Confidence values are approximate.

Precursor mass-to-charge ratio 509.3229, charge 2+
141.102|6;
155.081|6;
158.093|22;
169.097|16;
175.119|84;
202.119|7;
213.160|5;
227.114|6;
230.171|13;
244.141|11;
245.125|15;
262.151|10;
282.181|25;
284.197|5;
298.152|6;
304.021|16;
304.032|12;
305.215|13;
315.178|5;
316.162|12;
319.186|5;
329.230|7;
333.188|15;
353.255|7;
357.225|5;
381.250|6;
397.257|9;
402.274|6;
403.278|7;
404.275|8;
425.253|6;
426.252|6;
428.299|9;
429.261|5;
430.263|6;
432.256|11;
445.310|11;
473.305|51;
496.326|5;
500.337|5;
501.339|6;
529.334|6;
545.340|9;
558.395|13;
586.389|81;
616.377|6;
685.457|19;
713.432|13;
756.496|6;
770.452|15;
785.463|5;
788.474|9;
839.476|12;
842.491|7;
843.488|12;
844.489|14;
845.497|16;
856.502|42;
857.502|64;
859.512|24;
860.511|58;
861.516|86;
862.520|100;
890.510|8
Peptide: [+304.2071]-PALVASR
Match probability: 99%
Monoisotopic mass: 1016.6303 Da; Mass error: +0.9 ppm; Matched intensity: 36%; Bonds covered: 6 of 6; Measured neutral mass: 1016.631 Da; Residues whose order the peaks leave open: none
Fragment assignments:
  175.119 y1
  586.389 b3
  473.305 b2
  158.093 y1-NH3
  685.457 b4
  245.125 y2-NH3
  333.188 y3
  305.215 intact tag
  558.395 a3
  316.162 y3-NH3
  432.256 y4
  445.310 a2
  244.141 y2-H2O
  262.151 y2
  545.340 y5
  756.496 b5
  616.377 y6
  315.178 y3-H2O
  284.197 internal ALV

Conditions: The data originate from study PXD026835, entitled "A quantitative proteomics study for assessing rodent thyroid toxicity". Sample source (organism): Rattus norvegicus. Sample details: strain: Wistar (RjHan:WI), male; material: liver; fraction: 1. The proteins were cleaved with trypsin. MS instrument: Q Exactive HF | fragmentation: HCD.